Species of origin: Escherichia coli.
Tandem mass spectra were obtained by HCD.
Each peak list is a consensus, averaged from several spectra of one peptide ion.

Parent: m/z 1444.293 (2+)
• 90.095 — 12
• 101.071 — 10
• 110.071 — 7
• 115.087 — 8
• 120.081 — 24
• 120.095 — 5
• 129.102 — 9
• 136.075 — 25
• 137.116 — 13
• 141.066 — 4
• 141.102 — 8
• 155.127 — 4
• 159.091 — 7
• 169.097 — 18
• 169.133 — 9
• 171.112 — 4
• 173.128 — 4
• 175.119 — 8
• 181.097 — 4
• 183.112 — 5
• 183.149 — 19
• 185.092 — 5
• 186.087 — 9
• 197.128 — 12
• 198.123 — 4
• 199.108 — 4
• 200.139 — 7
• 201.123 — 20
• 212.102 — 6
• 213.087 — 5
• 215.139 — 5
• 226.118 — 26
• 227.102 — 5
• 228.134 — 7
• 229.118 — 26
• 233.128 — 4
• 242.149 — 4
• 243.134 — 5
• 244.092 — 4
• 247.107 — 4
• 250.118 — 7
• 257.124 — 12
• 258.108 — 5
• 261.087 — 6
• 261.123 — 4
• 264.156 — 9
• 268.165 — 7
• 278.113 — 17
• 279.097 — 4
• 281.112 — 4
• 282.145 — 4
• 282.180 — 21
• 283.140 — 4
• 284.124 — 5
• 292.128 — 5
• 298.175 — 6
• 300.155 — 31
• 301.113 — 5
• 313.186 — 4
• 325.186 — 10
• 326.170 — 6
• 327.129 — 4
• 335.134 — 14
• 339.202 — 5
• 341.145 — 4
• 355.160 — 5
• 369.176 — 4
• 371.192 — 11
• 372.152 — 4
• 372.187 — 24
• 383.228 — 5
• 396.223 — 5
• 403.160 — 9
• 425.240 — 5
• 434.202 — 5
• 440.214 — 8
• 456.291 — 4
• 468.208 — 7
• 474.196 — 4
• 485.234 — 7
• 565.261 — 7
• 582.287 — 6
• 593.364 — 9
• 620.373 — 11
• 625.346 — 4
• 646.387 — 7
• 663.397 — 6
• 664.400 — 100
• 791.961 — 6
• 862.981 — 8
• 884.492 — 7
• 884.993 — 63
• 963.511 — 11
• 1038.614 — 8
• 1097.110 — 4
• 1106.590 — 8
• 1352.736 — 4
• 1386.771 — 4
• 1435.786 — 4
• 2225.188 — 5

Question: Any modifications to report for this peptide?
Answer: Yep: a heavy SILAC label on R19 and a heavy SILAC label on R28.

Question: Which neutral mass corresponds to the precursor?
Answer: From (m/z − 1.00728) × 2 we get 2886.571 Da.

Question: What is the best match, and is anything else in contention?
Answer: DLAANPIPVLDGELVGALR[Label:13C(6)15N(4)]PSDAPLTPR[Label:13C(6)15N(4)]
Conf.: high

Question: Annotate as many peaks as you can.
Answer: a2 at 201.123, int(VGA) at 228.134, b2 at 229.118, int(GAL) at 242.149, int(AAN) at 257.124, b3-H2O at 282.145, y2 at 282.180, int(ANP) at 283.140, int(DAP) at 284.124, b3 at 300.155, int(NPI) at 325.186, b4 at 371.192, y3 at 383.228, int(ANPI) at 396.223, int(PVLD) at 425.240, b5-NH3 at 468.208, b5 at 485.234, b6-NH3 at 565.261, b6 at 582.287, y5 at 593.364, y6-H2O at 646.387, y6 at 664.400, y15^2 at 791.961, y17^2 at 884.993, y9 at 963.511, y21^2 at 1097.110, y27^2 at 1386.771, parent-NH3^2 at 1435.786

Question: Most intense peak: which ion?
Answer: It is y6 at m/z 664.400: the last 6 residues (APLTPR), charge 1+.

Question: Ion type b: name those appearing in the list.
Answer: b2, b3, b4, b5 and b6.

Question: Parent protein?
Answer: FMN-dependent NADH:quinone oxidoreductase (azoR, P41407), residues 42 to 69.

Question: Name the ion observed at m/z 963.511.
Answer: You are looking at y9 at m/z 963.511, which corresponds to the last 9 residues (PSDAPLTPR), charge 1+.